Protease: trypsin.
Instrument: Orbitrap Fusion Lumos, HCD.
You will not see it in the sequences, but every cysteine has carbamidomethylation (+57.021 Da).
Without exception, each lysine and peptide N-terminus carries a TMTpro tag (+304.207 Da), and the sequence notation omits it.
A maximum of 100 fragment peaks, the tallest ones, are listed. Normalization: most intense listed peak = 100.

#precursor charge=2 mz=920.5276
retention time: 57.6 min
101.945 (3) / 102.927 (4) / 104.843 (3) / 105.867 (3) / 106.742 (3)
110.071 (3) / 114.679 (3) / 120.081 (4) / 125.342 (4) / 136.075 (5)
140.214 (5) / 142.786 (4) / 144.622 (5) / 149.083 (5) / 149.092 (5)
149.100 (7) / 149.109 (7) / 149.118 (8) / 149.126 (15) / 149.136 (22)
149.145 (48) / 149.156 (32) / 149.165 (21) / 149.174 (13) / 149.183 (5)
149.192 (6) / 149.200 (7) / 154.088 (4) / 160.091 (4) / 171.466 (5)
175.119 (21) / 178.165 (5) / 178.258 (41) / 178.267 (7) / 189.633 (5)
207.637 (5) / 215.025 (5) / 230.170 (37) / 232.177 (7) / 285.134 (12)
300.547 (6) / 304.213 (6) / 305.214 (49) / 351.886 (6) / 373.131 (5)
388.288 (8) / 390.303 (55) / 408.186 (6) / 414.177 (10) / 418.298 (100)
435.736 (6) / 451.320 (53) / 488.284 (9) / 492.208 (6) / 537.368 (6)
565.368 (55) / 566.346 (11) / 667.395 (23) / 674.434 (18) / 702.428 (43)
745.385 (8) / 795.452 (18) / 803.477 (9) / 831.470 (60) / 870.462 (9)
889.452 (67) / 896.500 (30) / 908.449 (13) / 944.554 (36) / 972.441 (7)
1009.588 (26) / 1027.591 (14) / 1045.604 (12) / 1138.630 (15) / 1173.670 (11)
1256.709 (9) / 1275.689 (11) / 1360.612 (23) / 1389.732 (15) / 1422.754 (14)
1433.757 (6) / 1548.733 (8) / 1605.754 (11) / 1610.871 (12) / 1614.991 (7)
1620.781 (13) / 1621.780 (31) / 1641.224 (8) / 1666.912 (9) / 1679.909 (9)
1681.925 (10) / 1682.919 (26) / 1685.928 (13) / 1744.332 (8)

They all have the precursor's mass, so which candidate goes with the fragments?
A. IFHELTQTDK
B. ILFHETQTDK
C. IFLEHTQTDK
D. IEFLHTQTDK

A (IFHELTQTDK). Matched b and y fragment ions: 17 for A, 11 for B, 13 for C and 11 for D.

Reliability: 99%
Peaks accounted for: y1 +K 451.32, y2 +D 566.35, y3 +T 667.40, y4 +Q 795.45, y5 +T 896.50, y6 +L 1009.59, y7 +E 1138.63, y8 +H 1275.69, y9 +F 1422.75, b1 +I 418.30, b2 +F 565.37, b3 +H 702.43, b4 +E 831.47, b5 +L 944.55, b6 +T 1045.60, b7 +Q 1173.67, b9 +TD 1389.73, b6-H2O 1027.59, b8-H2O 1256.71, a1 390.30, a2 537.37, a3 674.43, a4 803.48, FH internal 285.13, FHE internal 414.18, Imm-H 110.07, Imm-F 120.08, whole tag 305.21